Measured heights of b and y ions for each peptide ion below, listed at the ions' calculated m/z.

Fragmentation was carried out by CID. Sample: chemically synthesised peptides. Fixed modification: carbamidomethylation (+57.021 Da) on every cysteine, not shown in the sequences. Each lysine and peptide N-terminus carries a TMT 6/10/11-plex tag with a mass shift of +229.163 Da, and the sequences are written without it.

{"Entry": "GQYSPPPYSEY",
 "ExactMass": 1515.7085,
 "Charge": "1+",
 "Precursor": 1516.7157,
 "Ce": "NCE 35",
 "msms": {"578.314": [1000, "b3"], "658.272": [500, "y5"], "665.346": [3999, "b4"], "755.325": [2700, "y6"], "762.398": [300, "b5"], "852.377": [10000, "y7"], "859.451": [200, "b6"], "939.409": [600, "y8"], "1119.567": [1300, "b8"], "1206.599": [1400, "b9"], "1335.642": [3701, "b10"]}}

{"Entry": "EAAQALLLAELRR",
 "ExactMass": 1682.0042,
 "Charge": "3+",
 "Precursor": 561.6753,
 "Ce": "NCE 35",
 "msms": {"175.119": [1100, "y1"], "222.656": [1100, "y3++"], "287.177": [100, "y4++"], "322.696": [200, "y5++"], "331.220": [300, "y2"], "359.213": [500, "b1"], "379.238": [400, "y6++"], "430.250": [300, "b2"], "435.780": [500, "y7++"], "444.304": [500, "y3"], "501.287": [800, "b3"], "527.840": [200, "y9++"], "573.347": [500, "y4"], "627.388": [2600, "y11++"], "629.346": [1400, "b4"], "644.384": [1300, "y5"], "662.907": [1300, "y12++"], "700.383": [4099, "b5"], "754.954": [10000, "b12++"], "757.468": [1100, "y6"], "813.467": [3000, "b6"], "870.552": [400, "y7"], "926.551": [1200, "b7"], "1039.635": [300, "b8"], "1110.672": [100, "b9"], "1239.715": [600, "b10"]}}

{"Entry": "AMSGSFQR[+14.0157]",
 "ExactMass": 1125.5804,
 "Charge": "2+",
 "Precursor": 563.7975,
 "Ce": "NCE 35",
 "msms": {"189.135": [2900, "y1"], "276.150": [500, "y4++"], "301.207": [3799, "b1"], "317.193": [300, "y2"], "413.697": [400, "y7++"], "432.248": [2900, "b2"], "464.262": [600, "y3"], "519.280": [2500, "b3"], "551.294": [1000, "y4"], "576.301": [1400, "b4"], "608.315": [2000, "y5"], "663.333": [6201, "b5"], "695.347": [3899, "y6"], "810.402": [5298, "b6"], "826.388": [6499, "y7"], "938.460": [10000, "b7"]}}

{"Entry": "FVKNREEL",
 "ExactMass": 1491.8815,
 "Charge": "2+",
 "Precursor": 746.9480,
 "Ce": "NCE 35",
 "msms": {"377.239": [1100, "b1"], "474.308": [200, "b4++"], "476.307": [600, "b2"], "509.298": [100, "y6++"], "546.288": [500, "y4"], "552.358": [2300, "b5++"], "558.832": [400, "y7++"], "616.879": [3799, "b6++"], "660.331": [2100, "y5"], "681.401": [10000, "b7++"], "833.565": [400, "b3"], "947.608": [500, "b4"], "1017.589": [1000, "y6"], "1116.657": [1200, "y7"]}}